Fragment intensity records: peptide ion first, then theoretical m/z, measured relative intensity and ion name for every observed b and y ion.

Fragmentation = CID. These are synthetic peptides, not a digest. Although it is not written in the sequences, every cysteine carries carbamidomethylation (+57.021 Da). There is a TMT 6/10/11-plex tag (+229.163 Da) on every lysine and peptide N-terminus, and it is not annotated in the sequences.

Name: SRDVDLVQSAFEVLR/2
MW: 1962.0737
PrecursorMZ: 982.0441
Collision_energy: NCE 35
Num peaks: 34
387.271 5 y3+
473.303 6 b2+
516.314 3 y4+
571.822 7 b8++
588.330 11 b3+
615.338 3 b9++
650.857 6 b10++
663.382 2 y5+
687.399 5 b4+
688.383 3 y12++
724.391 7 b11++
734.420 3 y6+
745.896 1 y13++
788.912 26 b12++
802.426 84 b5+
821.452 5 y7+
823.947 1 y14++
838.446 12 b13++
894.988 7 b14++
915.510 6 b6+
949.510 23 y8+
1014.578 4 b7+
1048.579 5 y9+
1142.637 4 b8+
1161.663 100 y10+
1229.669 1 b9+
1276.690 6 y11+
1300.706 3 b10+
1375.758 16 y12+
1447.774 2 b11+
1490.785 8 y13+
1576.817 7 b12+
1675.885 2 b13+
1788.969 6 b14+

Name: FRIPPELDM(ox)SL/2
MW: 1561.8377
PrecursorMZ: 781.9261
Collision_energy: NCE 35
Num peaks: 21
377.239 3 b1+
420.768 1 b5++
481.196 1 y4+
485.290 22 b6++
533.340 15 b2+
541.832 12 b7++
594.280 4 y5+
599.345 100 b8++
646.424 24 b3+
672.863 15 b9++
716.379 56 b10++
723.323 1 y6+
743.477 5 b4+
820.376 4 y7+
917.428 24 y8+
969.572 10 b6+
1030.513 3 y9+
1082.656 6 b7+
1186.614 3 y10+
1197.683 9 b8+
1344.718 3 b9+

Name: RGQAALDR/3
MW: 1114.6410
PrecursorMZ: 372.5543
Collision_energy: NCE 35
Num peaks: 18
175.119 33 y1+
193.639 2 b1++
202.119 1 y3++
222.150 2 b2++
273.156 2 y5++
286.179 2 b3++
290.146 5 y2+
321.698 3 b4++
337.185 2 y6++
357.216 7 b5++
365.696 25 y7++
386.271 1 b1+
403.230 11 y3+
413.758 18 b6++
443.293 4 b2+
471.272 100 b7++
474.267 12 y4+
545.304 5 y5+

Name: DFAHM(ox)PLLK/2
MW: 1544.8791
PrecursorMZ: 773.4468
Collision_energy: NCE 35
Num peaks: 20
345.197 16 b1+
376.276 29 y1+
424.202 2 b5++
489.360 12 y2+
492.266 14 b2+
529.271 5 b7++
563.303 23 b3+
585.813 7 b8++
601.352 6 y8++
602.444 2 y3+
699.497 100 y4+
700.362 53 b4+
846.532 18 y5+
847.397 43 b5+
944.450 3 b6+
983.591 12 y6+
1054.628 6 y7+
1057.534 6 b7+
1170.618 15 b8+
1201.696 10 y8+

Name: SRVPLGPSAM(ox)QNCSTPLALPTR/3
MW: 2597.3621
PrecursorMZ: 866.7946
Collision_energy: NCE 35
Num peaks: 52
276.167 1 y2+
286.690 1 b3++
317.202 4 b1+
373.219 39 y3+
384.242 5 y7++
391.758 4 b5++
434.766 4 y8++
468.795 7 b7++
473.303 25 b2+
478.282 11 y9++
486.303 25 y4+
512.311 8 b8++
547.830 16 b9++
557.341 17 y5+
558.298 7 y10++
572.372 16 b3+
615.319 7 y11++
621.347 16 b10++
669.424 5 b4+
670.425 9 y6+
742.398 13 b12++
752.866 1 y13++
767.477 100 y7+
782.509 24 b5+
788.385 12 y14++
822.413 8 b13++
831.901 45 y15++
868.525 4 y8+
880.427 8 y16++
908.938 8 y17++
936.583 3 b7+
955.557 31 y9+
964.980 3 b16++
965.480 5 y18++
1014.006 8 y19++
1021.522 19 b17++
1023.615 9 b8+
1057.040 24 b18++
1063.540 7 y20++
1094.652 11 b9+
1113.582 44 b19++
1115.588 21 y10+
1141.591 7 y21++
1162.109 4 b20++
1212.632 16 b21++
1229.631 20 y11+
1241.687 5 b10+
1357.689 13 y12+
1369.746 3 b11+
1504.725 7 y13+
1575.762 15 y14+
1730.852 1 b14+

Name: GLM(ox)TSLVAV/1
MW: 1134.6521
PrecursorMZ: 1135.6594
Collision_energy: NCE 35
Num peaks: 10
400.276 6 b2+
401.276 3 y4+
547.311 6 b3+
648.359 8 b4+
735.391 15 b5+
736.391 21 y7+
848.475 39 b6+
849.475 100 y8+
947.543 59 b7+
1018.580 26 b8+

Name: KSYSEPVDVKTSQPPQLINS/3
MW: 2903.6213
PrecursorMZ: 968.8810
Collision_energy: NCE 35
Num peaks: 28
527.303 3 b5++
587.428 2 b1+
625.363 2 b7++
671.372 2 y6+
682.877 11 b8++
721.414 2 y11++
732.411 4 b9++
768.425 48 y7+
770.948 3 y12++
828.462 1 y13++
837.523 1 b3+
877.996 2 y14++
896.484 38 y8+
911.040 8 b10++
924.555 4 b4+
926.523 2 y15++
991.044 1 y16++
1005.080 7 b12++
1053.598 4 b5+
1069.109 100 b13++
1084.563 2 y10+
1117.635 4 b14++
1230.191 10 b16++
1249.719 1 b7+
1286.733 10 b17++
1343.275 7 b18++
1364.746 4 b8+
1540.890 1 y12+

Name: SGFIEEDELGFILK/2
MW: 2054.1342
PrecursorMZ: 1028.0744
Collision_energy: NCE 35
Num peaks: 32
317.202 2 b1+
374.224 4 b2+
376.276 35 y1+
489.360 23 y2+
521.292 22 b3+
524.834 3 y7++
582.347 12 y8++
602.444 9 y3+
634.376 13 b4+
711.390 2 y10++
749.512 100 y4+
763.419 26 b5+
767.932 15 y11++
806.534 32 y5+
841.466 3 y12++
869.977 2 y13++
892.461 10 b6+
919.618 26 y6+
1007.488 92 b7+
1048.660 35 y7+
1136.531 26 b8+
1163.687 15 y8+
1249.615 12 b9+
1292.730 16 y9+
1306.636 15 b10+
1421.773 10 y10+
1453.705 18 b11+
1534.857 5 y11+
1566.789 18 b12+
1679.873 8 b13+
1681.925 3 y12+
1738.946 5 y13+

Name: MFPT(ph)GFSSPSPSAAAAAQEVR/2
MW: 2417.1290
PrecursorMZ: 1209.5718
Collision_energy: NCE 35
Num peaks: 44
361.211 16 b1+
403.230 2 y3+
487.257 6 y10++
508.279 74 b2+
531.289 10 y4+
535.783 5 y11++
579.299 4 y12++
602.326 16 y5+
605.332 9 b3+
627.826 7 y13++
671.341 5 y14++
673.363 20 y6+
744.400 21 y7+
786.346 14 b4+
788.392 5 y16++
815.437 21 y8+
816.902 14 y17++
843.367 8 b5+
886.474 14 y9+
907.409 17 y18++
955.936 19 y19++
973.506 15 y10+
990.436 24 b6+
1029.470 15 y20++
1070.559 44 y11+
1077.468 16 b7+
1157.591 26 y12+
1164.500 33 b8+
1254.644 100 y13+
1261.553 7 b9+
1341.676 43 y14+
1348.585 8 b10+
1428.708 54 y15+
1445.637 8 b11+
1532.669 6 b12+
1575.776 14 y16+
1603.707 6 b13+
1632.798 98 y17+
1674.744 6 b14+
1745.781 6 b15+
1813.812 50 y18+
1816.818 4 b16+
1887.855 4 b17+
1910.864 15 y19+

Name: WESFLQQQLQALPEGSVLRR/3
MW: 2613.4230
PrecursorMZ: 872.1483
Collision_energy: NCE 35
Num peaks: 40
272.190 2 y4++
315.706 4 y5++
344.217 46 y6++
408.738 1 y7++
416.250 22 b1+
444.304 5 y3+
457.264 23 y8++
513.806 19 y9++
543.373 4 y4+
545.292 35 b2+
549.325 12 y10++
613.354 8 y11++
630.405 10 y5+
632.324 26 b3+
669.896 28 y12++
687.426 31 y6+
733.926 8 y13++
779.393 87 b4+
797.955 94 y14++
816.469 15 y7+
861.984 15 y15++
892.477 76 b5+
913.521 37 y8+
918.526 14 y16++
992.060 14 y17++
1020.535 78 b6+
1026.605 22 y9+
1035.576 100 y18++
1097.643 13 y10+
1100.098 73 y19++
1148.594 32 b7+
1220.663 99 b19++
1225.701 8 y11+
1276.652 25 b8+
1338.785 3 y12+
1389.736 16 b9+
1517.795 7 b10+
1588.832 13 b11+
1701.916 12 b12+
1928.011 10 b14+

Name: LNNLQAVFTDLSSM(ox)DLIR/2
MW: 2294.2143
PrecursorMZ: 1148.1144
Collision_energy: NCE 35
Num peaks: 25
401.287 25 y3+
571.340 17 b3+
583.790 33 y10++
657.324 8 y11++
684.424 25 b4+
806.406 50 y14++
812.483 50 b5+
837.413 8 y7+
883.520 42 b6+
919.969 8 y16++
950.498 83 y8+
982.588 83 b7+
1065.525 17 y9+
1129.657 100 b8+
1166.572 17 y10+
1230.704 17 b9+
1313.641 58 y11+
1345.731 92 b10+
1412.709 17 y12+
1458.815 8 b11+
1483.746 25 y13+
1545.847 17 b12+
1611.805 8 y14+
1894.942 25 b15+
1952.975 17 y17+

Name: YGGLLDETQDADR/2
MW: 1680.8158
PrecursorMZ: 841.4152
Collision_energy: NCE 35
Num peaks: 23
290.146 1 y2+
361.183 46 y3+
393.234 19 b1+
450.255 10 b2+
476.210 6 y4+
507.276 19 b3+
604.269 4 y5+
620.361 41 b4+
705.316 48 y6+
733.445 38 b5+
834.359 15 y7+
848.472 100 b6+
949.386 28 y8+
977.514 42 b7+
1062.470 19 y9+
1078.562 13 b8+
1175.554 6 y10+
1206.620 11 b9+
1232.575 12 y11+
1289.597 37 y12+
1321.647 71 b10+
1392.684 6 b11+
1507.711 52 b12+